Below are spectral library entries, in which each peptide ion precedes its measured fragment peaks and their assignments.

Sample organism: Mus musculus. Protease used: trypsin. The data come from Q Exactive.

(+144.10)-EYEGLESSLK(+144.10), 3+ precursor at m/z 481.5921
102.06	16	imm(E)
110.07	10	?
120.08	17	?
130.05	5	?
136.08	23	imm(Y)
145.11	22	whole tag
145.11	4	?
147.08	5	?
158.09	5	?
163.12	13	?
173.13	8	?
175.12	20	?
228.18	4	?
231.06	5	?
244.18	5	?
246.16	9	a1
246.19	4	?
255.15	7	?
274.15	22	b1
291.21	100	y1
312.17	7	?
357.26	5	?
404.30	36	y2
422.26	10	?
430.24	23	?
437.22	14	b2
444.26	5	?
456.23	4	?
463.26	10	?
470.35	5	?
474.24	5	?
475.23	4	?
491.33	19	y3
492.26	7	?
493.29	4	?
520.29	7	?
523.27	4	?
524.30	10	?
529.31	10	?
538.26	5	a3
542.34	4	?
566.26	18	b3
576.35	5	?
578.36	29	y4
580.33	4	?
587.33	4	?
605.27	4	b4-H2O
605.34	8	?
621.28	4	?
623.28	79	b4
637.38	4	?
689.40	6	y5-H2O
707.41	5	y5
708.37	12	a5
716.37	7	?
718.42	23	?
736.36	17	b5
741.38	4	?
748.40	5	?
766.44	4	?
817.49	32	?
819.44	15	?
865.41	6	b6
971.43	4	?
Confidence: 99%

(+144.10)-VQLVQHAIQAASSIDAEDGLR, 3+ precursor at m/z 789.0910
101.07	6	imm(Q)
110.07	94	imm(H)
120.08	9	?
136.08	8	?
145.11	22	whole tag
158.09	7	y1-NH3
159.09	14	?
169.13	6	?
175.12	28	y1
197.13	14	?
209.10	10	int(HA)
244.18	6	b1
258.19	7	?
291.21	24	?
292.18	7	?
345.22	85	y3
357.26	8	?
372.24	25	b2
392.26	12	?
404.30	7	?
411.26	22	?
416.74	6	b6-NH3++
425.26	97	b6++
446.78	14	?
456.33	7	?
457.33	9	a3
460.25	12	y4
460.77	73	b7++
468.27	12	?
469.28	21	int(QLVQ)
485.32	60	b3
496.27	14	?
497.27	24	?
502.26	8	?
503.32	7	?
505.35	6	?
517.32	15	b8++
525.83	6	?
573.30	15	?
578.34	8	?
581.35	15	b9++
584.39	62	b4
601.42	11	?
616.87	8	b10++
632.34	16	?
660.33	77	y6
672.37	13	?
679.39	8	?
684.45	7	a5
712.45	100	b5
732.48	8	?
761.38	9	?
775.36	15	y7
849.51	7	b6
888.44	9	y8
920.55	8	b7
975.47	12	y9
1062.51	25	y10
1076.60	9	?
1133.54	22	y11
1204.58	24	y12
1315.62	13	y13-NH3
1332.64	14	y13
1445.72	10	y14
Confidence: 99%

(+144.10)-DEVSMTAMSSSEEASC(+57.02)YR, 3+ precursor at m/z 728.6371
102.06	11	imm(E)
104.05	36	imm(M)
110.07	15	?
120.08	81	?
133.04	13	imm(C(cam))
136.08	19	imm(Y)
145.11	31	whole tag
157.06	10	?
158.09	13	y1-NH3
175.12	69	y1
199.07	10	int(SE-H2O)
217.08	15	int(SE)
230.07	19	?
241.15	12	?
260.14	16	b1
269.15	11	?
284.07	12	?
291.21	30	?
302.12	12	?
304.04	10	?
321.15	24	y2-NH3
338.18	16	y2
359.20	28	?
363.20	20	?
375.08	17	?
384.18	36	?
388.27	19	?
389.18	42	b2
395.18	34	?
404.19	10	?
409.24	84	?
430.70	13	?
445.29	17	?
459.27	13	?
460.25	12	a3
466.75	23	?
481.19	14	y3-NH3
488.25	77	b3
497.31	14	?
498.21	14	y3
557.27	55	b4-H2O
575.28	77	b4
585.24	39	y4
656.28	53	y5
662.31	16	?
673.36	11	?
678.32	11	a5
688.31	29	b5-H2O
706.32	27	b5
763.34	13	?
785.33	59	y6
789.36	100	b6-H2O
807.37	29	b6
817.47	23	?
860.40	37	b7-H2O
872.45	22	?
878.41	36	b7
914.37	32	y7
932.49	25	?
1001.40	26	y8
1079.56	15	?
1088.43	26	y9
1175.46	35	y10
1311.66	27	?
Confidence: 99%

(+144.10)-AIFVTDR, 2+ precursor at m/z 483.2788
110.07	10	?
112.09	5	imm(R-NH3)
120.08	12	imm(F)
136.08	4	?
145.11	22	whole tag
145.11	10	?
158.06	3	?
158.09	14	y1-NH3
163.12	3	?
175.12	100	y1
185.13	4	?
188.15	15	a1
216.15	29	b1
216.18	3	?
217.08	4	int(TD)
219.15	5	int(FV-CO)
230.11	3	?
233.16	6	int(IF-CO)
244.18	3	?
247.14	5	int(FV)
261.16	6	int(IF)
269.12	3	?
271.18	4	?
273.12	10	y2-NH3
287.14	3	?
290.15	4	y2
291.21	15	?
301.20	3	?
301.23	6	a2
329.23	18	b2
332.20	11	?
356.16	3	?
374.17	12	y3-NH3
378.25	4	?
390.28	3	?
391.19	8	y3
404.30	4	?
418.24	3	?
434.20	4	?
448.30	10	a3
473.23	4	y4-NH3
476.30	27	b3
490.26	13	y4
512.29	3	?
530.31	14	?
563.33	6	?
575.37	6	b4
591.33	3	?
620.30	4	y5-NH3
637.33	37	y5
649.38	4	?
664.38	3	?
666.39	3	?
677.38	9	?
691.44	3	?
721.40	34	?
750.41	36	y6
777.43	5	?
791.45	3	b6
802.46	3	?
803.44	5	?
819.47	4	?
820.47	57	?
821.45	95	?
Confidence: 99%

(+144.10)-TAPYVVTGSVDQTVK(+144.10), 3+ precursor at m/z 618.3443
110.07	60	?
120.08	10	?
136.08	18	imm(Y)
145.11	27	whole tag
159.09	5	?
163.12	14	?
171.12	5	?
175.12	13	?
223.16	5	?
228.10	8	?
228.18	8	?
232.14	5	?
244.09	6	int(DQ)
246.16	9	b1
274.19	7	y1-NH3
291.21	100	y1
301.20	5	?
317.20	16	b2
327.13	5	?
346.69	7	?
348.24	6	?
363.70	7	?
372.66	5	?
383.18	14	?
388.27	6	?
389.23	5	?
390.28	29	y2
397.18	21	?
402.25	5	?
404.30	14	?
417.22	16	?
429.75	5	?
453.72	6	?
477.29	20	?
488.30	5	?
491.33	22	y3
501.24	11	?
516.29	10	?
516.76	6	?
519.25	8	?
549.32	14	a4
577.31	60	b4
585.28	6	?
601.38	6	y4-H2O
602.36	17	y4-NH3
606.34	7	?
628.30	15	?
629.37	5	?
630.40	6	?
648.39	19	a5
656.29	21	?
663.40	5	?
676.38	73	b5
719.42	10	?
726.40	5	?
734.42	23	y5
758.42	8	?
775.45	19	b6
977.54	9	y8
1002.54	7	b9-H2O
1003.56	5	?
1078.59	5	y9
1090.61	13	?
1091.60	13	?
Confidence: 99%

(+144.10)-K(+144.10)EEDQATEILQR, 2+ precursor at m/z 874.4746
136.08	12	?
145.11	70	whole tag
175.12	100	y1
178.21	12	?
228.18	18	?
246.16	29	?
274.15	35	?
286.15	15	y2-NH3
291.21	94	?
308.17	16	?
347.17	38	?
378.25	33	?
388.20	36	?
392.26	30	?
395.71	19	?
414.28	20	?
416.26	12	y3
435.27	15	?
459.74	25	?
465.28	47	?
495.26	13	b6++
523.26	20	?
528.33	24	?
529.34	33	y4
531.25	13	?
536.78	25	b7-H2O++
546.35	13	b2
551.26	17	?
552.29	21	?
568.32	15	?
601.30	13	b8-H2O++
608.28	16	?
610.31	20	b8++
639.35	18	?
675.39	13	b3
695.30	13	?
710.33	43	?
712.32	64	?
726.39	20	?
737.32	29	?
759.44	14	y6
790.42	72	b4
795.45	17	?
802.44	13	?
813.47	14	?
827.35	14	?
830.47	12	y7
898.39	21	?
918.48	25	b5
941.50	12	y8-NH3
958.53	62	y8
989.52	12	b6
996.47	12	?
1011.47	13	?
1067.46	22	?
1068.46	34	?
1073.56	24	y9
1197.54	15	?
1202.60	26	y10
1220.59	18	?
1331.64	21	y11
1332.66	21	?
1602.76	17	?
1603.84	42	?
Confidence: 99%